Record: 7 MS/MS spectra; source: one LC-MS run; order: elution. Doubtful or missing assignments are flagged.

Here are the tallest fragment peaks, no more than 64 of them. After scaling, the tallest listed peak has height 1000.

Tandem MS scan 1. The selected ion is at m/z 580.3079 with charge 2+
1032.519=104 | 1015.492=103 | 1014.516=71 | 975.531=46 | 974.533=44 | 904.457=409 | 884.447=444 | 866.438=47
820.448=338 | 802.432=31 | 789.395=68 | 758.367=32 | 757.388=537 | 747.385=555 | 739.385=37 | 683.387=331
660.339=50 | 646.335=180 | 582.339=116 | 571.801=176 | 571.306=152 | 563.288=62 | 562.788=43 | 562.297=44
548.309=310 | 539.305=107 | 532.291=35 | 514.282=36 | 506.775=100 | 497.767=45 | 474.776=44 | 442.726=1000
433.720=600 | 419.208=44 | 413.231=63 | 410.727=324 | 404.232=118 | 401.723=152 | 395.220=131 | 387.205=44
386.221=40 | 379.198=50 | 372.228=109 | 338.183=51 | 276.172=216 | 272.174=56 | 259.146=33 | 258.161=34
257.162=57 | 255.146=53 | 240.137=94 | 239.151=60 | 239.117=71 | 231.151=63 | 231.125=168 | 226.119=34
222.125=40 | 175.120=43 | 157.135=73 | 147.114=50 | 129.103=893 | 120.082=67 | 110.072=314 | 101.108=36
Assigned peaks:
- Imm-K, 101.108
- Imm-H, 110.072
- Imm-F, 120.082
- y1, 175.120
- HT internal, 239.117
- y2-NH3, 255.146
- b2-H2O, 258.161
- b2-NH3, 259.146
- y2, 272.174
- b2, 276.172
- b3-H2O, 395.220
- y7-CH4SO(2+), 410.727
- b3, 413.231
- y3, 419.208
- y7-H2O(2+), 433.720
- y7(2+), 442.726
- y8-CH4SO(2+), 474.776
- y8-H2O(2+), 497.767
- y8(2+), 506.775
- b4, 514.282
- y4, 532.291
- precursor-CH4SO(2+), 548.309
- precursor-H2O(2+), 571.306
- precursor-NH3(2+), 571.801
- y5-CH4SO, 582.339
- y5, 646.335
- y6-CH4SO, 683.387
- y6, 747.385
- y7-CH4SO, 820.448
- y7-H2O, 866.438
- y7, 884.447
Best match: FKHTNIM[Oxidation]PR
Assignment confidence: confident, 99%
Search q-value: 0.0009
Taxon: Acididesulfobacillus acetoxydans
Order not shown by the fragments: none
Likely co-fragmented peptide: KQFPSGGSPQK (2+), giving y1 147.114, b2 257.162, y3 372.228, b3 404.232, y7 660.339, y8 757.388, b8 789.395, y9 904.457, y10 1032.519

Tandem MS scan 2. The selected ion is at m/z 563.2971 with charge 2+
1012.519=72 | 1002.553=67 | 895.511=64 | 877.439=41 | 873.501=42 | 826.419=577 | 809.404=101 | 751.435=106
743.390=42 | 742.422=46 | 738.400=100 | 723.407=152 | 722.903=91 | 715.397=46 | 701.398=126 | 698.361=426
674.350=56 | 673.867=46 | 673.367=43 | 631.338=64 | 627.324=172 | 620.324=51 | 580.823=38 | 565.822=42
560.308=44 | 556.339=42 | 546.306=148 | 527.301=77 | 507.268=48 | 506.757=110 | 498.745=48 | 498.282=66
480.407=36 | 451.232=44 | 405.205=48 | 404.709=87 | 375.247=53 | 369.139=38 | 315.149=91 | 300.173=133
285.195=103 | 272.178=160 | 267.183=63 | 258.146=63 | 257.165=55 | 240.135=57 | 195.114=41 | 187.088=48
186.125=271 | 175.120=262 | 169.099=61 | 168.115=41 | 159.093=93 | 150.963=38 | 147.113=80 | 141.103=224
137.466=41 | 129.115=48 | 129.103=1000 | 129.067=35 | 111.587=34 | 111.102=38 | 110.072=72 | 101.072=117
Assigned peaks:
- Imm-Q, 101.072
- Imm-H, 110.072
- Imm-R, 129.115
- Imm-W, 159.093
- y1, 175.120
- y2-NH3, 257.165
- a2, 272.178
- b2, 300.173
- y7-H2O(2+), 404.709
- y7-NH3(2+), 405.205
- y4, 498.282
- y8(2+), 506.757
- y5, 627.324
- y6, 698.361
- y7-NH3, 809.404
- y7, 826.419
Best match: IWQAESHVR
Assignment confidence: confident, 99%
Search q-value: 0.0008
Taxon: Acididesulfobacillus acetoxydans
Order not shown by the fragments: S6-V8

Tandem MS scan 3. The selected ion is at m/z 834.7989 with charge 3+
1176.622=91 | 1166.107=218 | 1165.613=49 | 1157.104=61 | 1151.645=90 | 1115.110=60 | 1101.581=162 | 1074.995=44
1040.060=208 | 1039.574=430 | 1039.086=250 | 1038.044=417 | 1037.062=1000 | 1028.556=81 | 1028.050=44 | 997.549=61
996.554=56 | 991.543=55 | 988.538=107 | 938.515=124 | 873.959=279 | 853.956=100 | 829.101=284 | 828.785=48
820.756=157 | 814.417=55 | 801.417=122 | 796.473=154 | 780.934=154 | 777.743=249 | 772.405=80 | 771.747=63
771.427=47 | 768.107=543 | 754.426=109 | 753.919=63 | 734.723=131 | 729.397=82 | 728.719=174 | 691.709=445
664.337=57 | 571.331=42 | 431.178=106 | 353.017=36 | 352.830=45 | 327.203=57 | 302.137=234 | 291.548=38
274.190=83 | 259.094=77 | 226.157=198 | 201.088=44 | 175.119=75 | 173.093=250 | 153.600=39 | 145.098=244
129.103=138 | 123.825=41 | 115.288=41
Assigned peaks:
- a2, 173.093
- y1, 175.119
- b2, 201.088
- y2, 274.190
- y5, 571.331
- b14(2+), 753.919
- y14-NH3(2+), 754.426
- y21(3+), 768.107
- b15-NH3(2+), 780.934
- y7, 796.473
- precursor-H2O(3+), 828.785
- b16(2+), 853.956
- y9, 996.554
- y9 M+1, 997.549
- y19(2+), 1039.086
- b21(2+), 1115.110
- y21(2+), 1151.645
- b11-H2O, 1176.622
Best match: AEPKPAEVRESIAKAEPKPAEVR
Assignment confidence: probable, 90%
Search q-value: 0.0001
Taxon: Acididesulfobacillus acetoxydans
Order not shown by the fragments: A1-E2, P3-K4, P5-K14, A15-E16, P17-K18, P19-E21

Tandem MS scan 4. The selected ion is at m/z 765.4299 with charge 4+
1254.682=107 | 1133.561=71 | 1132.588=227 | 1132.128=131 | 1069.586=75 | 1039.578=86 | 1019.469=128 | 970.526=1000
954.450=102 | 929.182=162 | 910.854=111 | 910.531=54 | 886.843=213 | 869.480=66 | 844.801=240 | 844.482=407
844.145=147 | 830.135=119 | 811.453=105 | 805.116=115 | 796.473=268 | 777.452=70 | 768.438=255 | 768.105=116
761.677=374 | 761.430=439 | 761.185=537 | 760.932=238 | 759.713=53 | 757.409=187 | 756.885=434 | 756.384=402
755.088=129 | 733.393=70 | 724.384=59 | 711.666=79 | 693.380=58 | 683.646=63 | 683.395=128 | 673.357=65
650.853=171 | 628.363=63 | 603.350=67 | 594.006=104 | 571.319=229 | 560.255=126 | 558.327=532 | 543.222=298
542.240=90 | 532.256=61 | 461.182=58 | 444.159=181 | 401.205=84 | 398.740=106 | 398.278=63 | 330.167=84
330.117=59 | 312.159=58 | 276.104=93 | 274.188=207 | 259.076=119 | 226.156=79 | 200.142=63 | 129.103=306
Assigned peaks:
- y2, 274.188
- b3-H2O, 312.159
- b3, 330.167
- y7(2+), 398.740
- b4, 401.205
- y5, 571.319
- y16(3+), 594.006
- b6, 628.363
- b21(3+), 755.088
- b7, 757.409
- precursor-H2O(4+), 760.932
- precursor-NH3(4+), 761.185
- precursor-NH3(4+) M+1, 761.430
- precursor-NH3(4+) M+2, 761.677
- y21(3+), 768.105
- y21(3+) M+1, 768.438
- y7, 796.473
- b23(3+), 830.135
- y23(3+), 844.145
- y23(3+) M+1, 844.482
- y24(3+), 886.843
- y25(3+), 910.531
- b26(3+), 929.182
- b21(2+), 1132.128
Best match: ESIAKVEPKPAEVRESIAKAEPKPAEVR
Assignment confidence: probable, 90%
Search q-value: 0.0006
Taxon: Acididesulfobacillus acetoxydans
Order not shown by the fragments: E1-I3, P8-E12, V13-E21, P22-K23, P24-E26, V27-R28

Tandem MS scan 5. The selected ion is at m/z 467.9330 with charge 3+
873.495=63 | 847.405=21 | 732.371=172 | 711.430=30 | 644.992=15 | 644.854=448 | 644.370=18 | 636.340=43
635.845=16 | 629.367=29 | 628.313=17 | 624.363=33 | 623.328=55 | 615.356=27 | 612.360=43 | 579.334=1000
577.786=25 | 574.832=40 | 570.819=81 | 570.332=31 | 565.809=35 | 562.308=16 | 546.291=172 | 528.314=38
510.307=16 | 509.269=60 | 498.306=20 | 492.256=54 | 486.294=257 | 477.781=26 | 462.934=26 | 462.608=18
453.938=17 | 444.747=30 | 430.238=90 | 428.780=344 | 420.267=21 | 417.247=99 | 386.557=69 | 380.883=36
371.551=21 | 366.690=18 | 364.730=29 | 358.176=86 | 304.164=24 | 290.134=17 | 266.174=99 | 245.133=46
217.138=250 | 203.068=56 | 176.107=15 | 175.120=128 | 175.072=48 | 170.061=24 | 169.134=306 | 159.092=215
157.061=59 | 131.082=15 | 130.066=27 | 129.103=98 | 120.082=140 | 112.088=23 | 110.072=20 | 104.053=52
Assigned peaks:
- Imm-M, 104.053
- Imm-R-NH3, 112.088
- Imm-W, 159.092
- y1, 175.120
- a2, 217.138
- b2, 245.133
- y6(2+), 364.730
- y9(3+), 386.557
- y7-NH3(2+), 420.267
- y7(2+), 428.780
- y10(3+), 430.238
- y8-NH3(2+), 477.781
- y8(2+), 486.294
- y9-H2O(2+), 570.332
- y9-NH3(2+), 570.819
- y9(2+), 579.334
- y5-NH3, 612.360
- y10-H2O(2+), 635.845
- y10-NH3(2+), 636.340
- y10(2+), 644.854
- y6-NH3, 711.430
Best match: LMWDKVGIQRR
Assignment confidence: confident, 99%
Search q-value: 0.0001
Taxon: Acididesulfobacillus acetoxydans
Order not shown by the fragments: V6-R10

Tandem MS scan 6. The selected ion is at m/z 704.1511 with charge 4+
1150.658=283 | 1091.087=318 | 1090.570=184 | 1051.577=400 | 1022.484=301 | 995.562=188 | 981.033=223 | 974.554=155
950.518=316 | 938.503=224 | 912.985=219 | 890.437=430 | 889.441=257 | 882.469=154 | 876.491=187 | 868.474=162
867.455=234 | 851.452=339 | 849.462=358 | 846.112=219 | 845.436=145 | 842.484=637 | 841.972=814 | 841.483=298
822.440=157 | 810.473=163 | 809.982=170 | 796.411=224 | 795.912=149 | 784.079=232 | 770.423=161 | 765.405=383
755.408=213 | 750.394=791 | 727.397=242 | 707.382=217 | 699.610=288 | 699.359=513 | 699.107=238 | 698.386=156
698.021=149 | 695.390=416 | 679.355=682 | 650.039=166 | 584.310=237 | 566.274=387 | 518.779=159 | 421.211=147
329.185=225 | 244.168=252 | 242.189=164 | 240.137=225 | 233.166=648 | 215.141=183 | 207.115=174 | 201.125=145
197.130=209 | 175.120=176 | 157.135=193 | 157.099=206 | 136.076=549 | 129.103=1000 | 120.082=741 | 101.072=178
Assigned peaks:
- Imm-Y, 136.076
- y1, 175.120
- b2, 242.189
- y4, 566.274
- y5, 679.355
- y6, 750.394
- y7, 849.462
- b8-NH3, 851.452
- y8, 950.518
- b18-NH3(2+), 974.554
Best match: IKNLEVNGKPVKDTDVLTVAINNYR
Assignment confidence: probable, 90%
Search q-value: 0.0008
Taxon: Acididesulfobacillus acetoxydans
Order not shown by the fragments: I1-K2, N3-L17, N22-Y24

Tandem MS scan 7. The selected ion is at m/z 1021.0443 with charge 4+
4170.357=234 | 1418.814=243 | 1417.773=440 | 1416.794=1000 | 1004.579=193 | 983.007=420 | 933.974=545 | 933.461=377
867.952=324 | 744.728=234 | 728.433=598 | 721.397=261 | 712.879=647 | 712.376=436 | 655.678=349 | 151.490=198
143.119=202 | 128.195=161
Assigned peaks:
- b17(3+), 655.678
- b12(2+), 712.376
- b12(2+) M+1, 712.879
- y6, 728.433
- b15(2+), 867.952
- b16(2+), 933.461
- b17(2+), 983.007
- y8, 1004.579
- y12, 1416.794
Best match: RPEPKPNSEQFIPVDMVITAVGQMPDLSYLPLTLER
Assignment confidence: possible, 60%
Other possibilities: none of these [possible, 40%]

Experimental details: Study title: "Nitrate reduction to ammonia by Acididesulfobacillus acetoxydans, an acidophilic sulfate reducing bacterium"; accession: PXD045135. The sample derives from Acididesulfobacillus acetoxydans. Experimental condition: strain: DSM 29876; material: cells; medium: anoxic basal medium with glycerol and yeast extract; time: mid-exponential phase; treatment: sulfate as electron acceptor (20 mM sulfate). The enzyme used for digestion was trypsin. Recorded with HCD fragmentation (instrument: Orbitrap Exploris 480).